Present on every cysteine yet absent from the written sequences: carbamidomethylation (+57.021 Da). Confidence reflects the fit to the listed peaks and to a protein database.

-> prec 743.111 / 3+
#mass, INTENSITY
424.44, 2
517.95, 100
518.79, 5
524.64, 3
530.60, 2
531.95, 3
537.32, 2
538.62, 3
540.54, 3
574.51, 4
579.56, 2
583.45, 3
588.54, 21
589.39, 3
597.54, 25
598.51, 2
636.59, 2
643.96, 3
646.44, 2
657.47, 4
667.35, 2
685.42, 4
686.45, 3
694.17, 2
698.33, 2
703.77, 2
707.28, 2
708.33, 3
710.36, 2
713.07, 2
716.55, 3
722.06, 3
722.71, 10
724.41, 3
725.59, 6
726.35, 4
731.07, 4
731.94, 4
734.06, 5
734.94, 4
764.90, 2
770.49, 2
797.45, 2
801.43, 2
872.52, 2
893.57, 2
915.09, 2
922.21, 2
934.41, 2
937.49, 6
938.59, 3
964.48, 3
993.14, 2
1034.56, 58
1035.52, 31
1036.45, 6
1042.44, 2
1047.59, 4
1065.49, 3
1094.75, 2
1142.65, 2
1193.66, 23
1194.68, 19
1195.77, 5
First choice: KPVVLVGSQATLPPVPVEQLR
Assignment confidence: high
Close rivals: -
Formula: C102H175N27O28
Theoretical neutral mass: 2226.3100 Da
Explained intensity: 65%
Bond coverage: 4 of 20
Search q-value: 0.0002
Observed mass: 2226.311 Da
Order not shown by the fragments: K1-V4, L5-T11, P14-R21
Marked peaks: 937.49 = y8, 1034.56 = y9, 517.95 = y9²⁺, 574.51 = y10²⁺, 424.44 = b4, 1193.66 = b12, 597.54 = b12²⁺, 588.54 = b12-H2O²⁺, 938.59 = y8 M+1, 1035.52 = y9 M+1, 1194.68 = b12 M+1

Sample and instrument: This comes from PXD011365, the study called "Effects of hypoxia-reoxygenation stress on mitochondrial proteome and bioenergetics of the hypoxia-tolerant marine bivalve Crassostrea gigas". The sample was taken from Magallana gigas. The sample: material: gill mitochondria; extract: phosphoprotein-enriched mitochondrial proteins. Digested with trypsin. Low-resolution MS/MS; allow 0.5 m/z on fragment masses.